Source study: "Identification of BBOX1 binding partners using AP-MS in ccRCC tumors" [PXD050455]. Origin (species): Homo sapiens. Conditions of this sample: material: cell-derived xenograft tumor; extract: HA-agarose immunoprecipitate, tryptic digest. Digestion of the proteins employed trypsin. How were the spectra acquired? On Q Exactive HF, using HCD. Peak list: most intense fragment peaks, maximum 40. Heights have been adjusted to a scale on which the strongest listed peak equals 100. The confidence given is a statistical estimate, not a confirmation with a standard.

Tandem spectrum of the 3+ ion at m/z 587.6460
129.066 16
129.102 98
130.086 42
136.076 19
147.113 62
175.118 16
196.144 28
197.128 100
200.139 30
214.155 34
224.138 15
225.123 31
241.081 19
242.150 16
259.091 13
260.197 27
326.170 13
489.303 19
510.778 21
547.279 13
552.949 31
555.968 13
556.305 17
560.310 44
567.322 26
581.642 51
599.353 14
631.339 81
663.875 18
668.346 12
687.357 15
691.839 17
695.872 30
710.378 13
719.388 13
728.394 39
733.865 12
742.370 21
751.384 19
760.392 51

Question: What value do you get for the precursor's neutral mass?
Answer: Taking the proton mass 1.00728 off the m/z and then multiplying by 3 gives 1759.916 Da.

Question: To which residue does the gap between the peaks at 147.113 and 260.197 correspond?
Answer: Difference 113.084, in line with leucine or isoleucine (L/I) (residue mass 113.084).

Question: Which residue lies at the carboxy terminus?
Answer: The residue is lysine (K).

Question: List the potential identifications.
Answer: QLEEQLRIM[+15.9949]DQTLK (prob. 99%)

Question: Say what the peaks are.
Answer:
129.102  y1-H2O
130.086  y1-NH3
147.113  y1
214.155  a2
224.138  b2-H2O
225.123  b2-NH3
241.081  int. EE-H2O
242.150  b2
259.091  int. EE
260.197  y2
489.303  y4
510.778  y8²⁺
567.322  y9²⁺
581.642  precursor-H2O³⁺
663.875  y11-CH4SO²⁺
687.357  y11-NH3²⁺
691.839  b11-H2O²⁺
695.872  y11²⁺
728.394  y12-CH4SO²⁺
742.370  b12-H2O²⁺
760.392  y12²⁺

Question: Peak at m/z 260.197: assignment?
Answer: At m/z 260.197 the ion is y2, which denotes the last 2 residues (LK), charge 1+.

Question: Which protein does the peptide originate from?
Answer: Isoform 3 of Tropomyosin alpha-1 chain (TPM1, P09493-3), residues 192 to 205; the same sequence is also encoded elsewhere (other genes: 1).

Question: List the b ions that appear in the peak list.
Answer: b2.